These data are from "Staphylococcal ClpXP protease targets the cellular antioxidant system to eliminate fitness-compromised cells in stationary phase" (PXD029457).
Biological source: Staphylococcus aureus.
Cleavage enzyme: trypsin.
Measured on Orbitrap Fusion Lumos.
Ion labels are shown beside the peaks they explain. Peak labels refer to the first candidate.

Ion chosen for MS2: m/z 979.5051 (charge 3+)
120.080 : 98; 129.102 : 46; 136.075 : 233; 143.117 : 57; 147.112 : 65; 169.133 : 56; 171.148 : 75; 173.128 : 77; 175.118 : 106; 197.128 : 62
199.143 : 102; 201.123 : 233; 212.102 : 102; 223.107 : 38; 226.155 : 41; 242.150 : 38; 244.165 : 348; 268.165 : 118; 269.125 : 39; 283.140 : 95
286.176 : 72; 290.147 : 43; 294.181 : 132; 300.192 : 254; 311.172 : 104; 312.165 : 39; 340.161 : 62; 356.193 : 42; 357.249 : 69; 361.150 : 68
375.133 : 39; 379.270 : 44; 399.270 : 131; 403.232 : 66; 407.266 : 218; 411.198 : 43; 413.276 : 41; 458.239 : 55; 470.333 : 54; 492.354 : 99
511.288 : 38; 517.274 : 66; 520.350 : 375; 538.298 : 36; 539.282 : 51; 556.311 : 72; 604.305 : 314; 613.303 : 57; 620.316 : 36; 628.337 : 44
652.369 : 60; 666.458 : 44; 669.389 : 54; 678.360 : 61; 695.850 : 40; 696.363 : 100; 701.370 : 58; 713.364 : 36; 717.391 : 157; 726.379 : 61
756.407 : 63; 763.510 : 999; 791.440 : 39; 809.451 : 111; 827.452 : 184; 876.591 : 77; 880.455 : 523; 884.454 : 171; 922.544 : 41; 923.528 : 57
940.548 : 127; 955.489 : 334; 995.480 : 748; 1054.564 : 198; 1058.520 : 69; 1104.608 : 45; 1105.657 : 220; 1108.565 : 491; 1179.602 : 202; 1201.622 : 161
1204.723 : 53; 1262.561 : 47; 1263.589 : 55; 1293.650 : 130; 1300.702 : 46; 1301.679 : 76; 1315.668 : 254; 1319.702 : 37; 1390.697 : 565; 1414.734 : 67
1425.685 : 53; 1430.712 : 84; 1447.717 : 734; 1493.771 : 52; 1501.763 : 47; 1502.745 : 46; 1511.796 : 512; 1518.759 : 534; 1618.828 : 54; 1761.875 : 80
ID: not identified